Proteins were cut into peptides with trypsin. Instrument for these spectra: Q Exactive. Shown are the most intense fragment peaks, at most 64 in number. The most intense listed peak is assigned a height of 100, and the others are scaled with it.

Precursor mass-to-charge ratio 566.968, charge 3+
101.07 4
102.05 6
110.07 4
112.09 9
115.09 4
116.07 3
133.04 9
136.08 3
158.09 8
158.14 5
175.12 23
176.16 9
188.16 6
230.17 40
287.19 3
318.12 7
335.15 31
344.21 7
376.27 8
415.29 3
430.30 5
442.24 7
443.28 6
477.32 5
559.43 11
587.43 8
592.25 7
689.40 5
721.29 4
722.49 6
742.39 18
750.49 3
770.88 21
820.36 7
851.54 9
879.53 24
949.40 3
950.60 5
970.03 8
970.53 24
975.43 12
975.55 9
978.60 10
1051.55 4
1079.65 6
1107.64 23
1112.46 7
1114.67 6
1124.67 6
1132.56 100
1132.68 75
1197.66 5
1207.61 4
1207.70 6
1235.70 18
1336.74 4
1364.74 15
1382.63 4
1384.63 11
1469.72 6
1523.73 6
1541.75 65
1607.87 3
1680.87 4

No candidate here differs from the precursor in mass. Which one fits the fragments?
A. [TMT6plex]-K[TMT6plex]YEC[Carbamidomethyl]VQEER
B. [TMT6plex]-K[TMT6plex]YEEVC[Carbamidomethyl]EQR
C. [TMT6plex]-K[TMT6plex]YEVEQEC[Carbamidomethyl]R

[TMT6plex]-K[TMT6plex]YEVEQEC[Carbamidomethyl]R, candidate C. Matching the b and y ions to the spectrum gives 7 for A, 9 for B and 14 for C.

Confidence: 99%
Ions assigned:
mz,ion
101.07,Q immonium
102.05,E immonium
112.09,R-NH3 immonium
133.04,C(cam) immonium
136.08,Y immonium
158.09,y1-NH3
175.12,y1
230.17,tag ion
318.12,y2-NH3
335.15,y2
559.43,a1
587.43,b1
592.25,y4
721.29,y5
722.49,a2
750.49,b2
820.36,y6
851.54,a3
879.53,b3
949.40,y7
950.60,a4
978.60,b4
1079.65,a5
1107.64,b5
1112.46,y8
1207.70,a6
1235.70,b6
1336.74,a7
1364.74,b7